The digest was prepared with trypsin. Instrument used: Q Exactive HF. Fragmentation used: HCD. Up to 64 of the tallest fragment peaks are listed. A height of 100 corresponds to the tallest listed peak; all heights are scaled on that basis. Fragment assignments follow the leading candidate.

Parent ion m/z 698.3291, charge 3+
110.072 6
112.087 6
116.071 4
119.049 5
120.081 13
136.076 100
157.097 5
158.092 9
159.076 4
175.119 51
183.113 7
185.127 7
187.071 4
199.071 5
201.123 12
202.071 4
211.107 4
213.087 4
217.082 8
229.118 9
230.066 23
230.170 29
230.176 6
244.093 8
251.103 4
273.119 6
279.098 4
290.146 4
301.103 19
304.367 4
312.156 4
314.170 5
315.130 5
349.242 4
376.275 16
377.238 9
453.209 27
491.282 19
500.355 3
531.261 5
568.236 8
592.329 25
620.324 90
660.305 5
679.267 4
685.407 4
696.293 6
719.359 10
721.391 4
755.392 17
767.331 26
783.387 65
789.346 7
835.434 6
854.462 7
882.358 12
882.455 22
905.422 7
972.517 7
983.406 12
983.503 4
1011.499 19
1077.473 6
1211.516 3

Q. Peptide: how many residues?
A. 15 residues.

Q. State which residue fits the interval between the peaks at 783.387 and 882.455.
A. Here the gap is 99.068, a match for valine (V) with its residue mass of 99.068.

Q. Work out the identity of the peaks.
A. y1 +R = 175.119, y2 +D = 290.146, y3 +Y = 453.209, y4 +D = 568.236, y5 +Q = 696.293, y6 +A = 767.331, y7 +D = 882.358, y8 +T = 983.406, y10 +EV = 1211.516, b1 +[TMT6plex]-F = 377.238, b2 +N = 491.282, b3 +E = 620.324, b4 +Y = 783.387, b5 +V = 882.455, b6 +E = 1011.499, y1-NH3 = 158.092, y2-NH3 = 273.119, y5-NH3 = 679.267, a1 = 349.242, a3 = 592.329, a4 = 755.392, a5 = 854.462, a6 = 983.503, int(DA-CO) = 159.076, int(VT-H2O) = 183.113, int(DA) = 187.071, int(TD-H2O) = 199.071, int(VT) = 201.123, int(VE-H2O) = 211.107, int(TD) = 217.082, int(VE) = 229.118, int(NE) = 244.093, int(DY-CO) = 251.103, int(DY) = 279.098, int(DAQ) = 315.130, immonium R-NH3 = 112.087, immonium F = 120.081, immonium Y = 136.076, whole tag = 230.170

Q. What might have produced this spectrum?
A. [TMT6plex]-FNEYVEVTDAQDYDR
How sure: almost certain, 99%

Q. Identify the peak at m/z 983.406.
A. m/z 983.406 is labelled y8, which refers to the last 8 residues (TDAQDYDR), charge 1+.

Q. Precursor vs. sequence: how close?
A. The calculated m/z is 698.3269, so the error is +3.2 ppm.

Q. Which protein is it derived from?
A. Phosphatase and actin regulator 4 (PHACTR4, Q8IZ21), residues 644 to 658.